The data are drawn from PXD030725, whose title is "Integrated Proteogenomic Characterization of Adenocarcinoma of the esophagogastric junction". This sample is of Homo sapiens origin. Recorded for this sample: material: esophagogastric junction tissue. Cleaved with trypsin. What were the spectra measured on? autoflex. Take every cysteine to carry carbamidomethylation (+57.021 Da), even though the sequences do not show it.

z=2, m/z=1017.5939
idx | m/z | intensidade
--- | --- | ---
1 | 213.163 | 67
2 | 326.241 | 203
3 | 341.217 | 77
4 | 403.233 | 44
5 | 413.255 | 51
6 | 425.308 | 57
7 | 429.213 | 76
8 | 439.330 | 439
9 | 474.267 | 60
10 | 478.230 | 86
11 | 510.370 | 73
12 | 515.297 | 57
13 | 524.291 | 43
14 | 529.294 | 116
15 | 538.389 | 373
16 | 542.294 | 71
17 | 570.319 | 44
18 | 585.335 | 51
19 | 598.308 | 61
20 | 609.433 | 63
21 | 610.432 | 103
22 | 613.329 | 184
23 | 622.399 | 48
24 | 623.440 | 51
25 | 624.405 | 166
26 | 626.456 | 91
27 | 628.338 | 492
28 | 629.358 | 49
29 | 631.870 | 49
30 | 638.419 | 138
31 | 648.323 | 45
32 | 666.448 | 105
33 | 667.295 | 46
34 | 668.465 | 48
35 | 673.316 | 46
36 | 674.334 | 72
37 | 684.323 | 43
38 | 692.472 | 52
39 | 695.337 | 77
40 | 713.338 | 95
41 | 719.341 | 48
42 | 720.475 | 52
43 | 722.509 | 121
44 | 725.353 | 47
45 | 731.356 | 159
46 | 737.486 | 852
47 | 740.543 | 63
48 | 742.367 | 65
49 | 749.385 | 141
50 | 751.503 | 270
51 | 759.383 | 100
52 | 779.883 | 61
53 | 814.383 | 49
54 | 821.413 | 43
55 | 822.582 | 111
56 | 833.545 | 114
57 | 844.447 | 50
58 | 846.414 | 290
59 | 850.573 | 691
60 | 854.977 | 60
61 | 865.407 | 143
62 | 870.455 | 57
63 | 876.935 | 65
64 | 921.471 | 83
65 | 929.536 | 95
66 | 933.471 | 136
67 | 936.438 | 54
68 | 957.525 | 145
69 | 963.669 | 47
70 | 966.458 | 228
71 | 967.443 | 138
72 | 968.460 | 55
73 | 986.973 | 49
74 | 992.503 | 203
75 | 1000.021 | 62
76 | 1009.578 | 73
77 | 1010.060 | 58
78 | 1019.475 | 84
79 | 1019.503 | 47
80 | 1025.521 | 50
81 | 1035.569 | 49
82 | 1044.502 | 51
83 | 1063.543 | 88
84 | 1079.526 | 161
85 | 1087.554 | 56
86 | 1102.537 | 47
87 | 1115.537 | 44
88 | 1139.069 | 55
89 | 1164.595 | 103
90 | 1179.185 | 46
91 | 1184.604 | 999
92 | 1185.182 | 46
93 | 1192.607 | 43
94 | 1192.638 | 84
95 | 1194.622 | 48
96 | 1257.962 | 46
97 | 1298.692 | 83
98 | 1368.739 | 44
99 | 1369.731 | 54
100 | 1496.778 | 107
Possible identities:
* VLLLVQALPQISMPQEVR (prob. 99%)
Mods: none
Chemical formula: C92H160N24O25S
Mass error: +1.2 ppm
Intensity explained: 47%
Bonds covered: 12 of 17
Observed mass: 2033.173 Da
Interpreted peaks: {"y10": 1184.604, "b7": 737.486, "b8": 850.573, "y5": 628.338, "b4": 439.330, "b5": 538.389, "y7": 846.414, "b3": 326.241, "b8-NH3": 833.545, "a8": 822.582, "y13": 1496.778, "b6": 666.448, "y6": 759.383, "int(LVQ)": 341.217, "int(ISMP)": 429.213, "b2": 213.163, "y6-NH3": 742.367, "y15²⁺": 854.977, "y9": 1087.554, "y12+i": 1369.731, "b7-NH3": 720.475, "y3": 403.233, "y12": 1368.739}